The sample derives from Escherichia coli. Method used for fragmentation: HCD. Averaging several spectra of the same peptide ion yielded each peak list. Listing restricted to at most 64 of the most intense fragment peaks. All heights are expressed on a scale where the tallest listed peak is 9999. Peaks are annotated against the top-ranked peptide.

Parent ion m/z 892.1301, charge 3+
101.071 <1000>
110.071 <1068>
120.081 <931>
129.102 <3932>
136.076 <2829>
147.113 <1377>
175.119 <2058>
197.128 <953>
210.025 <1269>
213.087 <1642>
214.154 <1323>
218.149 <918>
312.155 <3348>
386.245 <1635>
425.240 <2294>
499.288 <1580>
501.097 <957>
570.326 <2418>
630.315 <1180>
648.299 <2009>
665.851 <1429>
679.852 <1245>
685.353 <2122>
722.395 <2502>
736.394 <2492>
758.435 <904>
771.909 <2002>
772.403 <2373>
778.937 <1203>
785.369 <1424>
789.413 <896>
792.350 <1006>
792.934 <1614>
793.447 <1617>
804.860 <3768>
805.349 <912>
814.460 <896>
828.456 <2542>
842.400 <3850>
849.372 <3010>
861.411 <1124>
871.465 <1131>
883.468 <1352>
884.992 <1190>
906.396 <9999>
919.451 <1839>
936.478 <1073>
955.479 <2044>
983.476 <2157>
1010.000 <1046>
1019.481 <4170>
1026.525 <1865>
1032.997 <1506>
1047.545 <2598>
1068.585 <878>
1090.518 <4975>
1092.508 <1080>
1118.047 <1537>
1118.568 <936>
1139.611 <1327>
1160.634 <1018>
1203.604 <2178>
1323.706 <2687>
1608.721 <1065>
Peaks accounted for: 147.113 y1 +K; 218.149 y2 +A; 648.299 y6; 792.350 y8 +GS; 849.372 y9 +G; 906.396 y10 +G; 1019.481 y11 +L; 1090.518 y12 +A; 1203.604 y13 +I; 499.288 b5; 570.326 b6 +A; 685.353 b7 +N[+0.9840]; 919.451 b9 +SF; 1047.545 b10 +K; 630.315 b12++ +PD; 679.852 b13++ +V; 736.394 b14++ +I; 792.934 b15++ +I; 828.456 b16++ +A; 884.992 b17++ +L; 129.102 y1-H2O; 785.369 y9-CH4SO; 842.400 y10-CH4SO; 955.479 y11-CH4SO; 1026.525 y12-CH4SO; 1139.611 y13-CH4SO; 120.081 b3-H2O++; 213.087 internal PD; 312.155 internal PDV; 425.240 internal PDVI; 793.447 b15++ M+1
Sequence: KGAELAN[+0.9840]SFKPDVIIALGGGSPM[+15.9949]DAAK
Reliability: 0.99
Modifications: deamidation on N7 and oxidation on M23
Monoisotopic mass: 2673.3684 Da
Backbone bonds with an ion: 16 of 26